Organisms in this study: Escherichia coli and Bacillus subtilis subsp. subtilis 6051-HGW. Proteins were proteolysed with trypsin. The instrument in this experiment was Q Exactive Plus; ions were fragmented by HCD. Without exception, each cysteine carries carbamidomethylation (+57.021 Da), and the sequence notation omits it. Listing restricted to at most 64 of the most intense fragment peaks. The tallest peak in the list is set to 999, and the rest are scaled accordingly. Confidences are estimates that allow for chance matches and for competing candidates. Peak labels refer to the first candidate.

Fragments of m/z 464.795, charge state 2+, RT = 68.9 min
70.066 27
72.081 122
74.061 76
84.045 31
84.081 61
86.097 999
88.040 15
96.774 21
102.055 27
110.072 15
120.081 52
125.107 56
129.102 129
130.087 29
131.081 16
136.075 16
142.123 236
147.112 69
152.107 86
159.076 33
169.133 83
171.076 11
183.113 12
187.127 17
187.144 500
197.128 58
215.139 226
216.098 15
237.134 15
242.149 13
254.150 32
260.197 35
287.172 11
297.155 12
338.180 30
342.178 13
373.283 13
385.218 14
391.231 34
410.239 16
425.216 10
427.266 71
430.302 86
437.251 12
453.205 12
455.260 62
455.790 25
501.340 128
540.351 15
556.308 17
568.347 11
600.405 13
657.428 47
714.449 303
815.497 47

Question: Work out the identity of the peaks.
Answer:
* 86.097 = imm(L/I)
* 187.144 = a2
* 714.449 = y8
* 215.139 = b2
* 129.102 = y1-H2O
* 501.340 = y5
* 72.081 = imm(V)
* 430.302 = y4
* 74.061 = imm(T)
* 147.112 = y1
* 84.081 = imm(K-NH3)
* 197.128 = b2-H2O
* 657.428 = y7
* 815.497 = y9
* 260.197 = y2
* 159.076 = internal-TG
* 254.150 = b3-H2O
* 130.087 = y1-NH3
* 455.790 = precursor-H2O++
* 556.308 = b7
* 131.081 = internal-TG-CO
* 410.239 = b5-H2O
* 216.098 = internal-TGG
* 373.283 = y3
* 242.149 = internal-AGL
* 600.405 = y6

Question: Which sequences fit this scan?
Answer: LTGGVAGLLK
Estimated probability: 99%

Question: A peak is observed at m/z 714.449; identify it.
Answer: Peak m/z 714.449 -> y8: the last 8 residues (GGVAGLLK), charge 1+.